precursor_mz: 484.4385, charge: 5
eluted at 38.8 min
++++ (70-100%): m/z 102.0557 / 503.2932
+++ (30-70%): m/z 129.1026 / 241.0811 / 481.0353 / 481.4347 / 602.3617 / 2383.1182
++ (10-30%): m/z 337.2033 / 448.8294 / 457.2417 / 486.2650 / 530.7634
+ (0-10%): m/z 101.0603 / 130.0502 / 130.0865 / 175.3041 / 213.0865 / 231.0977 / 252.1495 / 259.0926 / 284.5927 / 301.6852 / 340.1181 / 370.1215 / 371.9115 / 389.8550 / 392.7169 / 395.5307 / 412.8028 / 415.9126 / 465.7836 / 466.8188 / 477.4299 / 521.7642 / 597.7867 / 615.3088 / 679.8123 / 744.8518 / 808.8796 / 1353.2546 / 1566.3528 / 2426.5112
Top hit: KAKQEEKEEEEEEEAVAREK
P(correct): 90%
Alternative assignments: none
Mods: none | Elemental formula: C99H164N28O42 | Calculated monoisotopic mass: 2417.1558 Da | Error: +0.1 ppm | Bonds covered: 7 of 19 | Source protein: Chromogranin-A (Chga, P26339) | Residues: 232-251 | Taxon: Mus musculus | Stretches of unproven order: K1-E8, A17-K20
Peak labels: immonium E 102.0557; y4 503.2932; y1-H2O 129.1026; y5 602.3617; precursor-NH3⁵⁺ 481.0353; y8-H2O²⁺ 457.2417; y6²⁺ 337.2033; y9²⁺ 530.7634; b8²⁺ 486.2650; y5²⁺ 301.6852; y9-H2O²⁺ 521.7642; b11²⁺ 679.8123; y7-H2O²⁺ 392.7169; b10²⁺ 615.3088; y4²⁺ 252.1495; b13²⁺ 808.8796; y1-NH3 130.0865

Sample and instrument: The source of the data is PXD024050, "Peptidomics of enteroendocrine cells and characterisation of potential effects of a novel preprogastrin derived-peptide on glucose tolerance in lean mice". The sample was prepared from Mus musculus. Peptidomics of mouse enteroendocrine cells (FACS-purified NeuroD1/YFP-positive cells), gastrointestinal tissue and primary intestinal culture supernatants to identify novel gut-derived peptides. Designs include regional comparison along the gut, basal versus forskolin/IBMX/glucose-stimulated secretion, and lean versus high fat diet-fed mice. Selected candidate peptides were then tested in vivo for effects on glucose tolerance. Which protease was used? None; the peptides were measured undigested. MS/MS acquired on Q Exactive.